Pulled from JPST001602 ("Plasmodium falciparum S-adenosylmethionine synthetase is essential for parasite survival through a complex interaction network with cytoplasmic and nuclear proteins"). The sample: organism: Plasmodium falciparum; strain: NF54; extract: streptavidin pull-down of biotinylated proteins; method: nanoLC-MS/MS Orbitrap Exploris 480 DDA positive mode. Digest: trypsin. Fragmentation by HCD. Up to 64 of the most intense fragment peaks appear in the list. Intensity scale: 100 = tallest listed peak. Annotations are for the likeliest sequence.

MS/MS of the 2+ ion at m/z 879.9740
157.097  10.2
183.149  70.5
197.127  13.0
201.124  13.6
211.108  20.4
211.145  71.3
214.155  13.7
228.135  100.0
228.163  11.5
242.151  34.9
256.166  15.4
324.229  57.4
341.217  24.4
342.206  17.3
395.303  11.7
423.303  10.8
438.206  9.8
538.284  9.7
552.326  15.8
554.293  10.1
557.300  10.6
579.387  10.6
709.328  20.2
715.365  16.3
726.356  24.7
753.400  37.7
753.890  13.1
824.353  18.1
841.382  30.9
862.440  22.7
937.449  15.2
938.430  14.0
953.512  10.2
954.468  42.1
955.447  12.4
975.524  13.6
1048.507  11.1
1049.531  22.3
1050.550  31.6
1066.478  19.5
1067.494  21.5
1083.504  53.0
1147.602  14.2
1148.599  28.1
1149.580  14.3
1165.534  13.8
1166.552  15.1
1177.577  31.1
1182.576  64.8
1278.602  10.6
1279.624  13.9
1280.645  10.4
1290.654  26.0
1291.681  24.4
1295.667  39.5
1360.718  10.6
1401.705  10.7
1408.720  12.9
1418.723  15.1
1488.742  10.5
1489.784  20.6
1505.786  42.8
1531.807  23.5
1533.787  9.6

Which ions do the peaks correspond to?
b2-17 211.108
b2 228.135
b3 341.217
y5 715.365
y6 862.440
y7 975.524
y9 1177.577
y10 1290.654
y11-17 1401.705
y11 1418.723
y12 1531.807

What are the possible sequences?
VQLQLSDIFYEIYK, 0.99

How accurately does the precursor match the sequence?
theoretical_mz=879.9693; error=+5.4 ppm.